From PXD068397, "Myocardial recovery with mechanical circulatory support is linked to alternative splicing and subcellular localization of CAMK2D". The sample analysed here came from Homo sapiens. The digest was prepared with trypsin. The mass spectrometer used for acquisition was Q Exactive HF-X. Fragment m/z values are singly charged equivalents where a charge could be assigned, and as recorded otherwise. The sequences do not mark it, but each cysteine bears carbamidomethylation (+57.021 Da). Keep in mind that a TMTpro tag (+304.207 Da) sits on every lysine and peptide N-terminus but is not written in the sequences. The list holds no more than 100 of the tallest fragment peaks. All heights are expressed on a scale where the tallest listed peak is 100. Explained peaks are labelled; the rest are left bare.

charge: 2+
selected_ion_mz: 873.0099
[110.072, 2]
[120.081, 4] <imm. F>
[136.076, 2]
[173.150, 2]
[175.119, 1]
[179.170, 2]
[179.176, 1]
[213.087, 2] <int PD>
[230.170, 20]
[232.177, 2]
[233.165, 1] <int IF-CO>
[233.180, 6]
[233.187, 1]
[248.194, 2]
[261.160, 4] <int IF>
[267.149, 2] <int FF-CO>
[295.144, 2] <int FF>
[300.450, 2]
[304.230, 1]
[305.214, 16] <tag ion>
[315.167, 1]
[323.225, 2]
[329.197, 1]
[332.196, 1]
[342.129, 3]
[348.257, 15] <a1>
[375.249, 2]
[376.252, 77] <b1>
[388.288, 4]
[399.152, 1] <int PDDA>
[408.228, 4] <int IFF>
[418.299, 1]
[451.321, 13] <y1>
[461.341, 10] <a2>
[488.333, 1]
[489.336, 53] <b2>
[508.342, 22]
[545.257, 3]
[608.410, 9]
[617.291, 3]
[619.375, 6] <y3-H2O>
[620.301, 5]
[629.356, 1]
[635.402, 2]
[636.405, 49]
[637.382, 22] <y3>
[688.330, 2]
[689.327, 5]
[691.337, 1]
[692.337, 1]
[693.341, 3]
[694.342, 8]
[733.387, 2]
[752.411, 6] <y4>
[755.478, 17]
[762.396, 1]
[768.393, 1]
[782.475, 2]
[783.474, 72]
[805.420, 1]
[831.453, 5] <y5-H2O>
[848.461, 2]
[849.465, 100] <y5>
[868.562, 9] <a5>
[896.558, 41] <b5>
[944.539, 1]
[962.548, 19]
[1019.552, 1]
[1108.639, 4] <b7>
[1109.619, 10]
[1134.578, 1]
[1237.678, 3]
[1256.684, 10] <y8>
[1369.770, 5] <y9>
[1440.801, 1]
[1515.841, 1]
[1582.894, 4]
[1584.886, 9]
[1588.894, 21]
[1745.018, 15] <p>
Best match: AIIFFPDDAK
Conf.: more likely than not
Lower-ranked matches: AIFIFDPDAK (less likely)